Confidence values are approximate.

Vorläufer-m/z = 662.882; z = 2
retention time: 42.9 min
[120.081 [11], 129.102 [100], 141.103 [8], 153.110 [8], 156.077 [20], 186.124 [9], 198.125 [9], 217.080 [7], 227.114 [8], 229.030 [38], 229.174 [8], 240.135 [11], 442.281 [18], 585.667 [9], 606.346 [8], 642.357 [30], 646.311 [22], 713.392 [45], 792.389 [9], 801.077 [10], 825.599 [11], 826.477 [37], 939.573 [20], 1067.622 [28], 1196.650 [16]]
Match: KEQLLAAEPVRA, 99%
Monoisotopic mass: 1323.7510 Da
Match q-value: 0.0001
Protein match: UBX domain-containing protein 6 (UBXN6, Q9BZV1)
Location: 257-268
Observed mass: 1323.749 Da
Fragment assignments:
240.135	b2-H2O
442.281	y4
642.357	y6
713.392	y7
826.477	y8
939.573	y9
1067.622	y10
1196.650	y11

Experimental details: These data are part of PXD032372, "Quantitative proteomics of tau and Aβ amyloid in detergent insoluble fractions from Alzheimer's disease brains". The sample originates from Homo sapiens. The sample: material: frontal cortex; clinical group: Alzheimer's disease. Digestion was done with Lys-N. These are HCD spectra acquired on Orbitrap Eclipse.